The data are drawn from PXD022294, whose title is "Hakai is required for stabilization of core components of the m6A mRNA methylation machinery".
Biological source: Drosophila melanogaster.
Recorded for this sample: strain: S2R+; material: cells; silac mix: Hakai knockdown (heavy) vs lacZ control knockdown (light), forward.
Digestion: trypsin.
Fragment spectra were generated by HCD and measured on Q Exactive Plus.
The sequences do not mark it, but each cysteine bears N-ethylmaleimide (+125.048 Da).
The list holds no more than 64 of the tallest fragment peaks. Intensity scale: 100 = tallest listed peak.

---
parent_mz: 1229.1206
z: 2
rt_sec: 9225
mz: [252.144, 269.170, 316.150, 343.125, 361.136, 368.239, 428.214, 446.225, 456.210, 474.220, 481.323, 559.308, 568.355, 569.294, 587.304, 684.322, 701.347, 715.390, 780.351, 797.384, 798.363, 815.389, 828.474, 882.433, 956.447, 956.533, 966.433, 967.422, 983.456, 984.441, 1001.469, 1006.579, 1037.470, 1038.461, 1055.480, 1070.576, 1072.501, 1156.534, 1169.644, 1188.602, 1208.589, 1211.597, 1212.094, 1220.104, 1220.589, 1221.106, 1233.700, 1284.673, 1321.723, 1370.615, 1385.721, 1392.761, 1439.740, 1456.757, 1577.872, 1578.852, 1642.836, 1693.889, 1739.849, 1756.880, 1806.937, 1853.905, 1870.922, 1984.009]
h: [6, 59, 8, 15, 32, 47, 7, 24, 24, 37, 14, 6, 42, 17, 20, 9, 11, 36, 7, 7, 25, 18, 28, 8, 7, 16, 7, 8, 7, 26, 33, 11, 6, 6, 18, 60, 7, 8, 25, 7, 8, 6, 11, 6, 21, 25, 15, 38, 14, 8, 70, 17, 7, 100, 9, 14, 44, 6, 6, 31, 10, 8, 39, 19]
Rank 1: SASDILNNWATDVNQLM(+15.99)SLVNK(+8.01) 99%
Elemental formula: C98[13C]6H169N27[15N]2O37S
Calculated monoisotopic mass: 2456.2097 Da
Bond coverage: 17 of 21
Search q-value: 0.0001
Protein's organism: Drosophila melanogaster
Precursor neutral mass: 2456.227 Da
Marked peaks: [(252.144, "y2-NH3"), (269.170, "y2"), (316.150, "internal SDI"), (343.125, "b4-H2O"), (361.136, "b4"), (368.239, "y3"), (446.225, "a5"), (456.210, "b5-H2O"), (474.220, "b5"), (481.323, "y4"), (559.308, "a6"), (568.355, "y5"), (569.294, "b6-H2O"), (587.304, "b6"), (684.322, "b7-NH3"), (701.347, "b7"), (715.390, "y6"), (797.384, "b8-H2O"), (798.363, "b8-NH3"), (815.389, "b8"), (828.474, "y7"), (956.533, "y8"), (983.456, "b9-H2O"), (984.441, "b9-NH3"), (1001.469, "b9"), (1006.579, "y9-CH4SO"), (1055.480, "b10-NH3"), (1070.576, "y9"), (1072.501, "b10"), (1156.534, "b11-NH3"), (1169.644, "y10"), (1220.104, "parent-H2O 2+"), (1220.589, "parent-NH3 2+"), (1284.673, "y11"), (1321.723, "y12-CH4SO"), (1370.615, "b13-NH3"), (1385.721, "y12"), (1392.761, "y13-CH4SO"), (1439.740, "y13-NH3"), (1456.757, "y13"), (1642.836, "y14"), (1739.849, "y15-NH3"), (1756.880, "y15"), (1853.905, "y16-NH3"), (1870.922, "y16"), (1984.009, "y17")]